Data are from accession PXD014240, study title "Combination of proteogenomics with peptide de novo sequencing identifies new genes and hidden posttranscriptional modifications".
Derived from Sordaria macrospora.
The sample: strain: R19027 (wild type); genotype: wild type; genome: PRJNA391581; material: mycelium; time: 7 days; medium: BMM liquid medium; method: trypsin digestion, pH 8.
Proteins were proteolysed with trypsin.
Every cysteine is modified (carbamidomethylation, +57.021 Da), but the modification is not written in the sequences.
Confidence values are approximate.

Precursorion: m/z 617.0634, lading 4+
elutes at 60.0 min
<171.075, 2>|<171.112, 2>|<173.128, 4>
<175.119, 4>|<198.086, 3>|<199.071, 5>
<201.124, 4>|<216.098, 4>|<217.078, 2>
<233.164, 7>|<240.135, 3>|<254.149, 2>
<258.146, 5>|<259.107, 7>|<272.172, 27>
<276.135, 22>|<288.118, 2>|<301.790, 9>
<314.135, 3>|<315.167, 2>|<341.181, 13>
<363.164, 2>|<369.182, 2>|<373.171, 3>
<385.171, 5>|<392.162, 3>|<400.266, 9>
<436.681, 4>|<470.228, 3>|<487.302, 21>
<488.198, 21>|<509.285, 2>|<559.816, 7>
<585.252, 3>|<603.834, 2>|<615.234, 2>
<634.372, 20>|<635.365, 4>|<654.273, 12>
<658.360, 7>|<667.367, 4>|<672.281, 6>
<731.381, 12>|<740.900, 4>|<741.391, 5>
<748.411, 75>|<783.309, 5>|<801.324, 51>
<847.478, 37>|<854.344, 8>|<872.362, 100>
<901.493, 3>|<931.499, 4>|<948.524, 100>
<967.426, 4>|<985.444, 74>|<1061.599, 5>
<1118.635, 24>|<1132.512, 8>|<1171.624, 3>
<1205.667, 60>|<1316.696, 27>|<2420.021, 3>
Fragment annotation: {"int GI": 171.112, "int TV-CO": 173.128, "y1": 175.119, "int QS-H2O": 198.086, "int TV": 201.124, "int QS": 216.098, "b2-H2O": 240.135, "b2": 258.146, "y2": 272.172, "int FQ": 276.135, "int SEA": 288.118, "int PSE": 314.135, "int TVN": 315.167, "int FQS": 363.164, "b3": 373.171, "int PSEA": 385.171, "b7-H2O^2": 392.162, "y3": 400.266, "b8^2": 436.681, "y4": 487.302, "b4": 488.198, "y10^2": 559.816, "b5": 585.252, "y5": 634.372, "b6-H2O": 654.273, "y12-H2O^2": 658.360, "y12^2": 667.367, "b6": 672.281, "y6-NH3": 731.381, "y13^2": 740.900, "y6": 748.411, "b7-H2O": 783.309, "b7": 801.324, "y7": 847.478, "b8-H2O": 854.344, "b8": 872.362, "y8-NH3": 931.499, "y8": 948.524, "b9-H2O": 967.426, "b9": 985.444, "y9": 1061.599, "y10": 1118.635, "b10": 1132.512, "y11": 1205.667, "y12-NH3": 1316.696}
Peptide call: KEDDPSEALFQSGITVNFSKPR - 99%
Mods: none; Error: +0.4 ppm; Matched intensity: 91%; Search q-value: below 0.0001; Protein match: Bifunctional cytochrome P450/NADPH--P450 reductase (SMACR_07143, A0A8S8ZDS1); Protein's organism: Sordaria macrospora; Measured neutral mass: 2464.224 Da; Residues whose order the peaks leave open: K1-E2